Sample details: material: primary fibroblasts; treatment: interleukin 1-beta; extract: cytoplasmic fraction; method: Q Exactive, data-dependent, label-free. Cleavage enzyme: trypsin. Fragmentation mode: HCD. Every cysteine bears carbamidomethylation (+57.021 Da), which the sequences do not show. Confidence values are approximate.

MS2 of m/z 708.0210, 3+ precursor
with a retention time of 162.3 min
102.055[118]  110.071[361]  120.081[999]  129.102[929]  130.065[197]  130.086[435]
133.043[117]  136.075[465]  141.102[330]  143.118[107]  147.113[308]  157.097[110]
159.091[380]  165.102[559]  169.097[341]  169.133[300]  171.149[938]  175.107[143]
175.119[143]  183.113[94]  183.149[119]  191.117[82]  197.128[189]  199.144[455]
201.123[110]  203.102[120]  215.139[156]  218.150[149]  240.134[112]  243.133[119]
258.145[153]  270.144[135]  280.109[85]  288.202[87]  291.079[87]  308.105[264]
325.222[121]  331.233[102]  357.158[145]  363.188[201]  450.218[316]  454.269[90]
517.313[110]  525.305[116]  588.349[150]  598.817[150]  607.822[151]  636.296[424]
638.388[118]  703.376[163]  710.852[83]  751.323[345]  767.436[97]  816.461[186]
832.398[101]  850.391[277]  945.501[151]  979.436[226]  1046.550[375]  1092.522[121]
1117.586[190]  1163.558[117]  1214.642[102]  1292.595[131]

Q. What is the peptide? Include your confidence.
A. VVFCPVKEALEVDWSSEK (confidence 0.99)

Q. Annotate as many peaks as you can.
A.
147.113 → y1
363.188 → y3
450.218 → y4
636.296 → y5
751.323 → y6
850.391 → y7
979.436 → y8
1092.522 → y9
1163.558 → y10
1292.595 → y11
710.852 → y12^2+
199.144 → b2
129.102 → y1-H2O
130.086 → y1-NH3
258.145 → y2-H2O
171.149 → a2
169.133 → int(PV-CO)
197.128 → int(PV)
215.139 → int(LE-CO)
243.133 → int(LE)
280.109 → int(FC-CO)
308.105 → int(FC)
325.222 → int(PVK)
357.158 → int(CPV)
525.305 → int(PVKEA)
638.388 → int(PVKEAL)
102.055 → imm E
120.081 → imm F
133.043 → imm C(cam)
159.091 → imm W

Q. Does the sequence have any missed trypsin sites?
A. 1; cleavage was missed after K7.

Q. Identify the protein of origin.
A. SUMO-activating enzyme subunit 1 (SAE1, Q9UBE0), residues 211 to 228.

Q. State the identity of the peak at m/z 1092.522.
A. m/z 1092.522: y9, the last 9 residues (LEVDWSSEK), charge 1+.

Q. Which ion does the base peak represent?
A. Ion imm F is the peak at m/z 120.081: the immonium ion of phenylalanine.